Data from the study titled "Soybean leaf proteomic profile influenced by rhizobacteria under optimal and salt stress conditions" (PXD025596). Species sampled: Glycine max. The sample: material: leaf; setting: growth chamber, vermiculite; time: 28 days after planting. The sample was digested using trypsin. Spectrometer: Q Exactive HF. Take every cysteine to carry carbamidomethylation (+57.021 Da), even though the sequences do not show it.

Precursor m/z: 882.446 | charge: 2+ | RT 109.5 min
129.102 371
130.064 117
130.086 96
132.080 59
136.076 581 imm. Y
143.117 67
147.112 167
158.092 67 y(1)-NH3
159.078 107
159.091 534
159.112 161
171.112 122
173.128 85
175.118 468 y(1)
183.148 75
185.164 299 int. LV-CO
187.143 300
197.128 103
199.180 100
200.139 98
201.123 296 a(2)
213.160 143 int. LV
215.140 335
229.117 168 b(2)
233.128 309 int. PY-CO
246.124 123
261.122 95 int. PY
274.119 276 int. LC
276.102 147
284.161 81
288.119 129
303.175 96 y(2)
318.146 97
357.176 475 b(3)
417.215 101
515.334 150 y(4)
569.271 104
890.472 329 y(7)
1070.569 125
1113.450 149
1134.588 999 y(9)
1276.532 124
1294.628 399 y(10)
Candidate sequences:
1. VEQLCPFPYDLVQR (prob. 99%)
Modified residues: only the fixed ones | Calculated monoisotopic mass: 1762.8712 Da | Cleavages seen: 8 of 13 | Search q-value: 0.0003 | Neutral mass: 1762.877 Da | Order not shown by the fragments: V1-E2, P6-F7, P8-D10, L11-V12